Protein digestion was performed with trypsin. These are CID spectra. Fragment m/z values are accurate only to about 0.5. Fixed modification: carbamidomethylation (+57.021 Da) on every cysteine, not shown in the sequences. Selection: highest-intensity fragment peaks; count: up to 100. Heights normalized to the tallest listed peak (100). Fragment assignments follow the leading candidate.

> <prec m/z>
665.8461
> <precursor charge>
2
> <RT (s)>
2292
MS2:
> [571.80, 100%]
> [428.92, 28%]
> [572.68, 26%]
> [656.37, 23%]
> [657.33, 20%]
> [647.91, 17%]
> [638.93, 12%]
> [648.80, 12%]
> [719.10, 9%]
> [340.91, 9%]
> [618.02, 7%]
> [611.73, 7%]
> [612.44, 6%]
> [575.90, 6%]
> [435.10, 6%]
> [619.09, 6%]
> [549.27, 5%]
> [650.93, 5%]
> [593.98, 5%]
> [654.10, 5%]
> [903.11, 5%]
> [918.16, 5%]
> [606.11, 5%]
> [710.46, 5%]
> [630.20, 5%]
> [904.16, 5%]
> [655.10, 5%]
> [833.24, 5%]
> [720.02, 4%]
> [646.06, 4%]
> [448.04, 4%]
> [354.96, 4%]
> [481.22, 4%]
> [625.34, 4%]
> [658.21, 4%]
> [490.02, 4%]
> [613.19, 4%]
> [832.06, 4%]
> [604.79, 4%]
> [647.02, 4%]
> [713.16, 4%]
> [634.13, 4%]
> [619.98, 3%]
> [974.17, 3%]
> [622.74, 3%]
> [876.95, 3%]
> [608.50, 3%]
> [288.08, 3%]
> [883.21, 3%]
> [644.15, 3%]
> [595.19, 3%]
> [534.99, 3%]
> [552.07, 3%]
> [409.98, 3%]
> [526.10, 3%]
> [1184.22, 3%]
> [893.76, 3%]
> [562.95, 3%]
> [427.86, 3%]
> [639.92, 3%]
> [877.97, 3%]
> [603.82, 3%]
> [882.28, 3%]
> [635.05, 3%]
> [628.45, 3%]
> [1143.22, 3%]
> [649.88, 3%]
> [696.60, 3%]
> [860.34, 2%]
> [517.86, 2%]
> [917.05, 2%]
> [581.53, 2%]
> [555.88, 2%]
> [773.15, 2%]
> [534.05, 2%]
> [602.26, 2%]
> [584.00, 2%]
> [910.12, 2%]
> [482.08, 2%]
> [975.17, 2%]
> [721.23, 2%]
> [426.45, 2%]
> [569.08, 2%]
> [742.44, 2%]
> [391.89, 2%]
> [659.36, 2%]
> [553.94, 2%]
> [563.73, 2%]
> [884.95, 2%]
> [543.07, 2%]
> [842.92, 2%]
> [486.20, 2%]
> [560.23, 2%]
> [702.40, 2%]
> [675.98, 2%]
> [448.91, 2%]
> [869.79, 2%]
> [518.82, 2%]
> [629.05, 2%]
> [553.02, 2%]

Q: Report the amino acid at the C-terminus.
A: K, that is, lysine.

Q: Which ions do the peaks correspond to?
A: y4 = 490.02, y5 +Q = 618.02, y6 +T = 719.10, y11++ = 571.80, b5 = 427.86, b8 +ALT = 713.16, b12 = 1184.22, b5-H2O = 409.98, p-H2O++ = 656.37, y6 M+1 = 720.02

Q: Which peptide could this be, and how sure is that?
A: STPAAALTQDDLK
Match probability: 99%

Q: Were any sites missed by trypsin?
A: None were missed.

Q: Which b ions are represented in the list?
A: b5, b8 and b12.